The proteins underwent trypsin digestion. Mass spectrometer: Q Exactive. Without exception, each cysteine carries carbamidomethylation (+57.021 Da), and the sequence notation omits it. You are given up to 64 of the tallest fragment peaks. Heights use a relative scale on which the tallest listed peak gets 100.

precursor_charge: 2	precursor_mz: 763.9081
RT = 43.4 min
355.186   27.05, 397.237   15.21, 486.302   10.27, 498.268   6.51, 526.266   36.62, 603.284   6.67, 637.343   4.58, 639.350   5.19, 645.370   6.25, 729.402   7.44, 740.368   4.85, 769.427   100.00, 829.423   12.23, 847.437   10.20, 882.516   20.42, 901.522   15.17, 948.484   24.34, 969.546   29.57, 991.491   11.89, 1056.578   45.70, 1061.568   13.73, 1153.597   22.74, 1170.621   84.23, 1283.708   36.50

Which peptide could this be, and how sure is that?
{"GWLNSSLPWIEPK": "99%"}

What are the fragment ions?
[(526.266, "internal-PWIE"), (769.427, "y6"), (882.516, "y7"), (969.546, "y8"), (1056.578, "y9"), (1153.597, "y10-NH3"), (1170.621, "y10"), (1283.708, "y11")]

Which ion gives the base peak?
m/z 769.427 is identified as y6, representing the last 6 residues (PWIEPK), charge 1+.

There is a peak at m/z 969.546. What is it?
m/z: 969.546 | Ion: y8 | Description: the last 8 residues (SLPWIEPK), charge 1+